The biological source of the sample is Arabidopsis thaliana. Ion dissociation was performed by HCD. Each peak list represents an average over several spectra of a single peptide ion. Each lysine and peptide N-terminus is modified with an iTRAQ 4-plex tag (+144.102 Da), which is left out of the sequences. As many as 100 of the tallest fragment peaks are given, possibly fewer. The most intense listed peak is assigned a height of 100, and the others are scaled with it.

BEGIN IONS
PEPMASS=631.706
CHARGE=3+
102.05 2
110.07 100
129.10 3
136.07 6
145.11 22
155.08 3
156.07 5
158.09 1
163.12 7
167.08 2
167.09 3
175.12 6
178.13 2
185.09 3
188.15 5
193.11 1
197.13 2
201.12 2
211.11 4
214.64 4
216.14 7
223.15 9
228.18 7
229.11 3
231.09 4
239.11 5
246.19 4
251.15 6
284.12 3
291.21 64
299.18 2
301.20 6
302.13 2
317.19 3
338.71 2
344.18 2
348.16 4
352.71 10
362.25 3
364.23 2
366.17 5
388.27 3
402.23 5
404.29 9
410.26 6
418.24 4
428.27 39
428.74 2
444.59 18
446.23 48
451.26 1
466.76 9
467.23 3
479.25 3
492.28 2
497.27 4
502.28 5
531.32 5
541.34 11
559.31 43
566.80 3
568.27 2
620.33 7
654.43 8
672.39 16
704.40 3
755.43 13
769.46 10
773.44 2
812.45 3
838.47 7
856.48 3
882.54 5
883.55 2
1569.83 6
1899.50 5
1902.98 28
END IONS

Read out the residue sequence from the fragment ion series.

In neutral form, the 3+ precursor at m/z 631.706 has a mass of 1892.096 Da.

Reading the y ions from the C-terminus, with water plus a proton (19.018) as the start:
y1 291.21: +272.19 = K(+144.10)
y2 428.27: +137.06 = H
y3 541.34: +113.07 = L/I
y4 654.43: +113.09 = L/I
y5 769.46: +115.03 = D
y6 882.54: +113.08 = L/I
Remainder from the last y ion to MH+: 1010.56 = a gap, not read here

With a proton (1.007) as the starting point, the b ladder from the N-terminus reads:
b1 216.14: +215.13 = A with the terminal +144.10
b2 317.19: +101.05 = T
b3 446.23: +129.04 = E
b4 559.31: +113.08 = L/I
b5 672.39: +113.08 = L/I
b6 773.44: +101.05 = T

Across the two ladders, b 773.44 to the complement of y 882.54: 238.13 = a gap, not read here

These singly charged ions give only part of the sequence: ATELLT[238.13 Da]LDLLHK. L is written for L/I.

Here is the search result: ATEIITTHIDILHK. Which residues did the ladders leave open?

238.13: TH, 238.107 by calculation
Calculated mass 1892.097 Da; observed 1892.096 Da.

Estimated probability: 0.99
Ions assigned: 291.21: y1, 428.27: y2, 214.64: y2 2+, 541.34: y3, 654.43: y4, 769.46: y5, 882.54: y6, 216.14: b1, 317.19: b2, 446.23: b3, 559.31: b4, 672.39: b5, 773.44: b6, 620.33: b10 2+, 410.26: y2-H2O, 299.18: b2-H2O, 755.43: b6-H2O, 856.48: b7-H2O, 497.27: b8-H2O 2+, 188.15: a1, 418.24: a3, 531.32: a4, 201.12: internal-ID-CO, 211.11: internal-TH-CO, 223.15: internal-HI-CO, 229.11: internal-ID, 231.09: internal-TE, 239.11: internal-TH, 251.15: internal-HI, 344.18: internal-TEI, 364.23: internal-ILH, 366.17: internal-HID, 479.25: internal-HIDI, 102.05: immonium E, 110.07: immonium H, 145.11: intact tag, 883.55: y6 M+1